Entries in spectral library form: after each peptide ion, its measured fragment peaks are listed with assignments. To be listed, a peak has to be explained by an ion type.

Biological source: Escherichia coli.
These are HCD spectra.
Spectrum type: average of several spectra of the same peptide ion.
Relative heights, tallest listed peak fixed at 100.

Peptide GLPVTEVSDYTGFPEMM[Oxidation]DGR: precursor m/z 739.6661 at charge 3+
120.079; 58 "Imm-F",
136.074; 16 "Imm-Y",
143.116; 11 "a2",
169.131; 8 "int(PV-CO)",
175.118; 4 "y1",
197.126; 9 "int(PV)",
199.106; 6 "int(PE-CO)",
201.121; 4 "int(VT)",
227.100; 10 "int(PE)",
229.118; 3 "int(EV)",
231.096; 4 "int(TE)",
232.137; 23 "y2",
268.163; 3 "b3",
280.162; 6 "int(PVT-H2O)",
298.174; 6 "int(PVT)",
347.162; 4 "y3",
394.168; 8 "y7-CH4SO 2+",
417.162; 4 "y7-H2O 2+",
426.169; 65 "y7 2+",
427.221; 6 "int(PVTE)",
494.198; 6 "y4",
526.281; 13 "int(PVTEV)",
561.236; 11 "y5-CH4SO",
613.316; 5 "int(PVTEVS)",
625.239; 20 "y5",
690.278; 6 "y6-CH4SO",
754.282; 15 "y6",
787.332; 58 "y7-CH4SO",
851.330; 100 "y7",
934.403; 5 "y8-CH4SO",
991.420; 10 "y9-CH4SO",
1055.421; 12 "y9",
1156.474; 8 "y10"
Confidence: 95%

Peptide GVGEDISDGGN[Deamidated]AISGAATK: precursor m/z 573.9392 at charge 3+
129.102; 61 "a2",
130.086; 8 "y1-NH3",
147.113; 15 "y1",
157.097; 11 "b2",
186.123; 7 "a3",
214.119; 6 "b3",
216.098; 36 "int(SGA)",
248.160; 16 "y2",
287.135; 7 "int(SGAA)",
302.098; 14 "int(GED)",
319.198; 9 "y3",
447.257; 23 "y5",
516.277; 17 "y6-H2O",
534.288; 100 "y6",
571.271; 10 "b6",
647.373; 29 "y7",
718.412; 10 "y8",
947.479; 6 "y11",
1002.400; 14 "b11",
1055.426; 7 "b12-H2O",
1073.439; 9 "b12"
Confidence: 99%

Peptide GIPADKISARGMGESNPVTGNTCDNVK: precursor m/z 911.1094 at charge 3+
129.102; 67 "y1-H2O",
130.086; 24 "y1-NH3",
141.102; 34 "int(PA-CO)",
143.118; 100 "a2",
147.112; 35 "y1",
169.097; 31 "int(PA)",
169.133; 45 "int(PV-CO)",
171.112; 14 "b2",
197.128; 19 "int(PV)",
244.128; 18 "int(DK)",
246.181; 13 "y2",
284.123; 63 "int(PAD)",
298.175; 10 "int(PVT)",
360.223; 28 "y3",
475.250; 11 "y4",
574.272; 10 "y11 2+",
578.258; 13 "y5",
679.307; 14 "y6",
793.348; 10 "y7",
850.370; 43 "y8",
934.393; 8 "y9-NH3",
951.418; 84 "y9",
1018.955; 12 "y20 2+",
1050.483; 13 "y10",
1147.536; 37 "y11"
Confidence: 99%

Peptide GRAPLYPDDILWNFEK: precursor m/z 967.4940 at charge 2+
136.076; 31 "Imm-Y",
141.102; 10 "int(AP-CO)",
147.113; 37 "y1",
159.092; 73 "Imm-W",
169.097; 10 "int(AP)",
183.149; 13 "int(PL-CO)",
197.103; 17 "b2-NH3",
211.144; 13 "int(PL)",
213.086; 12 "int(PD)",
214.130; 17 "b2",
234.124; 11 "int(NF-CO)",
258.145; 38 "y2-H2O",
262.118; 14 "int(NF)",
276.155; 29 "y2",
285.166; 14 "b3",
301.129; 18 "int(WN)",
328.114; 20 "int(PDD)",
391.159; 9 "int(NFE)",
423.224; 46 "y3",
441.198; 10 "int(PDDI)",
467.309; 9 "a5",
495.304; 19 "b5",
520.240; 14 "y4-NH3",
537.267; 49 "y4",
549.782; 12 "b10 2+",
606.326; 13 "b11 2+",
630.373; 22 "a6",
658.367; 71 "b6",
699.364; 14 "b12 2+",
723.345; 39 "y5",
756.386; 11 "b13 2+",
829.920; 10 "b14 2+",
836.430; 17 "y6",
870.446; 39 "b8",
949.515; 18 "y7",
950.504; 11 "y7 iso1",
958.492; 12 "parent-H2O 2+",
958.986; 23 "parent-NH3 2+",
985.473; 100 "b9",
1064.541; 13 "y8",
1098.558; 45 "b10",
1183.647; 30 "a11",
1211.642; 83 "b11",
1276.623; 30 "y10",
1369.728; 22 "a12",
1397.723; 38 "b12",
1511.765; 31 "b13",
1630.842; 12 "a14",
1658.837; 13 "b14",
1787.877; 15 "b15"
Confidence: 99%